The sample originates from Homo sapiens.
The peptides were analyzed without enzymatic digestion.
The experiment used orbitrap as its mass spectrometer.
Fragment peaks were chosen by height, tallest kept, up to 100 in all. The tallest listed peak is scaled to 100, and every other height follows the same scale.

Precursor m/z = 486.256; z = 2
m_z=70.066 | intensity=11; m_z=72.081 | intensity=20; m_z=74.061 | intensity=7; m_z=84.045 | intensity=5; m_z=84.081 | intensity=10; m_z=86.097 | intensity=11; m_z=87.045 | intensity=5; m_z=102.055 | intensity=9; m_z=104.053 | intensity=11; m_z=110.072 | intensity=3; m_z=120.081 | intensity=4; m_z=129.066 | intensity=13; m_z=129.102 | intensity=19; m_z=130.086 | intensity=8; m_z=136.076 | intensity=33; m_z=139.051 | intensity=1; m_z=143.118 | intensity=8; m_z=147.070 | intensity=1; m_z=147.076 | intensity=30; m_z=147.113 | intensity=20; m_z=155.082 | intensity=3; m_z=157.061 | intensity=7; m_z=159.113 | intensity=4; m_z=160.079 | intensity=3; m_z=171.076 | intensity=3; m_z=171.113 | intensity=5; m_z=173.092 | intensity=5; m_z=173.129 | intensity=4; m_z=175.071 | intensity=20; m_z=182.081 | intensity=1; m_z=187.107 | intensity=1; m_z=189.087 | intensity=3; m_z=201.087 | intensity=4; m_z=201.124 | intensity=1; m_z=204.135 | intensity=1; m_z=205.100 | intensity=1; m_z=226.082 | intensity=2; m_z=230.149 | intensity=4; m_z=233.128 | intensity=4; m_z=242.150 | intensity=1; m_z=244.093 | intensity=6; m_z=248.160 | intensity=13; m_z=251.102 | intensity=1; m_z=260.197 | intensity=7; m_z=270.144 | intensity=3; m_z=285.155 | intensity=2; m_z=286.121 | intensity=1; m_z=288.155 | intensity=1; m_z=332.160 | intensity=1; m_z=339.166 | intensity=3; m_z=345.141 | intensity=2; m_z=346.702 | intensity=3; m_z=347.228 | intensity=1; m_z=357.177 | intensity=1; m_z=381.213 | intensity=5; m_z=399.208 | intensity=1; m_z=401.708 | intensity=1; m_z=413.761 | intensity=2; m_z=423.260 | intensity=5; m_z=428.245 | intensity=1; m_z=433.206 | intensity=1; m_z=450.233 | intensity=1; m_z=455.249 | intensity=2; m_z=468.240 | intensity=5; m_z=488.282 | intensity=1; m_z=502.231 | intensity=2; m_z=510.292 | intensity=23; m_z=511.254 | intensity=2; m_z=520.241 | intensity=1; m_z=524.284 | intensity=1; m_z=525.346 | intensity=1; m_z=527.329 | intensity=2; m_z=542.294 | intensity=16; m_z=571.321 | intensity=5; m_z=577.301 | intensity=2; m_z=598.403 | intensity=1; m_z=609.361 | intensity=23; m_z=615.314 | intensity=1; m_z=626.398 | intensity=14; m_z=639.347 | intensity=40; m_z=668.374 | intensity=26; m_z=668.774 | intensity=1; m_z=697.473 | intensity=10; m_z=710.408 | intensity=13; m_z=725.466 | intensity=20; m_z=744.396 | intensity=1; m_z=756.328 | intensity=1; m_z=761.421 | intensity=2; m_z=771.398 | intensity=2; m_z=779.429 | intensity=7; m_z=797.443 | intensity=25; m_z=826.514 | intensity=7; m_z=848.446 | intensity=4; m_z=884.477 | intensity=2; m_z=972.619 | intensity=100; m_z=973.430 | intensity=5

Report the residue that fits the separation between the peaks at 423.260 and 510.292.
Delta = 87.032; match: serine (S) (residue mass 87.032).

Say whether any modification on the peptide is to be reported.
Modifications to report: none.

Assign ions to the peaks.
immonium V 72.081, immonium T 74.061, immonium K-NH3 84.081, immonium L/I 86.097, y1-H2O+ 129.102, y1-NH3+ 130.086, immonium Y 136.076, a2+ 147.076, y1+ 147.113, b2-H2O+ 157.061, b2+ 175.071, b3-H2O+ 244.093, y2+ 260.197, internal STV-H2O 270.144, internal STV 288.155, b4-H2O+ 345.141, y6-H2O++ 346.702, y3+ 423.260, y4+ 510.292, y5+ 609.361, y6+ 710.408, y7-H2O+ 779.429, y7+ 797.443, y8+ 884.477

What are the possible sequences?
  SSSTVSYLK - very strong, 99%

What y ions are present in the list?
y1, y2, y3, y4, y5, y6, y7 and y8.

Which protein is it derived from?
Phospholipid-transporting ATPase ABCA1 (ABCA1, O95477), residues 1145 to 1153.

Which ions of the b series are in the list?
b2.